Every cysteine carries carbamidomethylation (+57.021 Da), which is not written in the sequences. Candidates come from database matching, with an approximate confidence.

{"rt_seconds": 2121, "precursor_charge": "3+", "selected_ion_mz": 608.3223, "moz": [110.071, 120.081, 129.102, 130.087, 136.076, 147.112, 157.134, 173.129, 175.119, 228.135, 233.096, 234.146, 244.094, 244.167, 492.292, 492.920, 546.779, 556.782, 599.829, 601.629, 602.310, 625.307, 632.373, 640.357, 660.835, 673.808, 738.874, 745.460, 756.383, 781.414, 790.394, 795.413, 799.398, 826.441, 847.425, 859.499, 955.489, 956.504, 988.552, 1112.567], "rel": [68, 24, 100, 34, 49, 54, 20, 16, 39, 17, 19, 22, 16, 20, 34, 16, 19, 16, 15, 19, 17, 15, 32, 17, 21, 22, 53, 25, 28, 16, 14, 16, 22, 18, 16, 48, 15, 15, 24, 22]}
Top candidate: HRYIADQLDHLNISK [very strong, 99%]
Modified residues: none
Cleavages seen: 7 of 14
Protein's organism: Mus musculus
Observed mass: 1821.945 Da
Ions assigned: 129.102 -> y1-H2O; 110.071 -> imm. H; 147.112 -> y1; 738.874 -> b12++; 136.076 -> imm. Y; 130.087 -> y1-NH3; 756.383 -> b6; 1112.567 -> b9; 234.146 -> y2; 826.441 -> y7; 602.310 -> precursor-H2O+++; 556.782 -> b9++; 795.413 -> b13++; 625.307 -> b10++

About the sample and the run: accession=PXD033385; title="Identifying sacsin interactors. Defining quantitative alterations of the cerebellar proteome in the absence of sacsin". The study covers Homo sapiens and Mus musculus. Sample conditions: strain: C57BL/6; material: cerebellum; genotype: wild type; extract: whole tissue lysate (8 M urea); method: Orbitrap Exploris 480. Peptides were generated by digestion with trypsin. The method of fragmentation was HCD.